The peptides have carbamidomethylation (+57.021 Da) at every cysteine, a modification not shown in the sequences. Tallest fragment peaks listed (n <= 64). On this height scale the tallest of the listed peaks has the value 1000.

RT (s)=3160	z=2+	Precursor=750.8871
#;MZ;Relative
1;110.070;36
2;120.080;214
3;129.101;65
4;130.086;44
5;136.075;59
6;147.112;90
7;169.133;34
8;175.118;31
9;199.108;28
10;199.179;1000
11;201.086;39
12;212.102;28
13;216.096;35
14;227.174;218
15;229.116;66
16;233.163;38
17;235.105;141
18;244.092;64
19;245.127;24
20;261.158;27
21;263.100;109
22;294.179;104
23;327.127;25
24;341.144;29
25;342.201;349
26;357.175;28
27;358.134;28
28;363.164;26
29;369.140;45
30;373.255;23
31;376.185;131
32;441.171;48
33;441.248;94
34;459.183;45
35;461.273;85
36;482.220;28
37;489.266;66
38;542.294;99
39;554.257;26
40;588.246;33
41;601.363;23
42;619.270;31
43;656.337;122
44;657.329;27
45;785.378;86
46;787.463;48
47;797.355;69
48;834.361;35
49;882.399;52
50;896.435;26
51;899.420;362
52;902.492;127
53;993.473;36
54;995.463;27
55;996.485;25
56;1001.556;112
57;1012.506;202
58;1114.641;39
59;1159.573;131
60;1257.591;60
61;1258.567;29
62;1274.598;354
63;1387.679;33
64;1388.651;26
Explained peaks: 147.112 is y1 +K | 294.179 is y2 +F | 441.248 is y3 +F | 542.294 is y4 +T | 656.337 is y5 +N | 785.378 is y6 +E | 899.420 is y7 +N | 1012.506 is y8 +I | 1159.573 is y9 +F | 1274.598 is y10 +D | 1387.679 is y11 +I | 227.174 is b2 +LI | 342.201 is b3 +D | 489.266 is b4 +F | 129.101 is y1-H2O | 130.086 is y1-NH3 | 882.399 is y7-NH3 | 199.179 is a2 | 461.273 is a4 | 216.096 is internal-NT | 229.116 is internal-ID | 233.163 is internal-FI-CO | 235.105 is internal-DF-CO | 244.092 is internal-NE | 261.158 is internal-FI | 263.100 is internal-DF | 357.175 is internal-INE | 358.134 is internal-NEN | 363.164 is internal-NTF | 376.185 is internal-IDF | 459.183 is internal-NENT | 120.080 is F immonium
Top candidate: LIDFINENTFFK
Assignment confidence: 99%
Runners-up: none
Monoisotopic mass: 1499.7660 Da | Mass error: -4.3 ppm | Bonds covered: 11 of 11 | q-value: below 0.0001 | Observed mass: 1499.760 Da

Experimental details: Proteins were subjected to digestion with trypsin. The mass spectrometer used was Orbitrap Exploris 480, with HCD as the fragmentation method.